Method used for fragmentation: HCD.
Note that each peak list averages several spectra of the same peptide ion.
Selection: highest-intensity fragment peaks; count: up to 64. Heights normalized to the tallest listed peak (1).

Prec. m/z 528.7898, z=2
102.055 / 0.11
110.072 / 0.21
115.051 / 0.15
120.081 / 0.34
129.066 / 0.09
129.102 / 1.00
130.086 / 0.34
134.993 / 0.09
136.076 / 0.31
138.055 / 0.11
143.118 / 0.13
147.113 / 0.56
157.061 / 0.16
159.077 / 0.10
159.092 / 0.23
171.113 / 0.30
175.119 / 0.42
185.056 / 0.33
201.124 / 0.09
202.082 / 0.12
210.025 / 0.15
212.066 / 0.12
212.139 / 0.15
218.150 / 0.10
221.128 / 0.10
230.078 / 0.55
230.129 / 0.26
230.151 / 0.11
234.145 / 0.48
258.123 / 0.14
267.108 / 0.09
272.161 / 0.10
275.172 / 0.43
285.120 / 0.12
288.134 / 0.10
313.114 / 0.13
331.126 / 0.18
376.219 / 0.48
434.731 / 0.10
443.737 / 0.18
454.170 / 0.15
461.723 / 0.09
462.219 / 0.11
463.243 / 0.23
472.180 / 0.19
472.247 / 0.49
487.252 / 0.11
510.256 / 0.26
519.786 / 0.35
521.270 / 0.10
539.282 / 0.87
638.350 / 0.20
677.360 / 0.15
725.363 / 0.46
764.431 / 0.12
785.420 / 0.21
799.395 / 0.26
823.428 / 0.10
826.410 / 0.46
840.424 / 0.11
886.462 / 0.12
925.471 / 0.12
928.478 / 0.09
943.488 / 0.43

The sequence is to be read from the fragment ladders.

The precursor at m/z 528.7898 with charge 2+ has a neutral mass of 1055.565 Da.

Beginning at water plus a proton (19.018), read the y ions from the C-terminus:
y1 147.113: +128.095 = K
y2 234.145: +87.032 = S
y4 510.256: +276.111 = maybe E + F; order not shown
y5 638.350: +128.094 = K
y6 785.420: +147.070 = F
y7 886.462: +101.042 = T
y8 943.488: +57.026 = G
Spacing between the final y ion and MH+: 113.08 = L/I

For the b series, read from the N-terminus and start from a proton (1.007):
b2 171.113: +170.106 = maybe A + V, or G + L/I; order not shown
b3 272.161: +101.048 = T
b 823.428: +551.267 = a gap of unknown composition
From the end of the b ladder to the whole peptide (MH+, less water): 215.13 = maybe K + S; order not shown

These singly charged ions give only part of the sequence: LGTFK<276.111>SK. L stands for leucine or isoleucine, which have the same mass.

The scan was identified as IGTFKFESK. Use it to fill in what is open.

276.111 = FE (calculated 276.111)
The peptide's calculated mass is 1055.565 Da.

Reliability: 99%
Explained peaks: 102.055 imm. E; 120.081 imm. F; 129.102 y1-H2O; 130.086 y1-NH3; 143.118 a2; 147.113 y1; 171.113 b2; 234.145 y2; 272.161 b3; 434.731 y7-H2O++; 443.737 y7++; 463.243 y8-H2O++; 472.247 y8++; 510.256 y4; 519.786 precursor-H2O++; 638.350 y5; 677.360 b6-NH3; 785.420 y6; 823.428 b7; 886.462 y7; 925.471 y8-H2O; 943.488 y8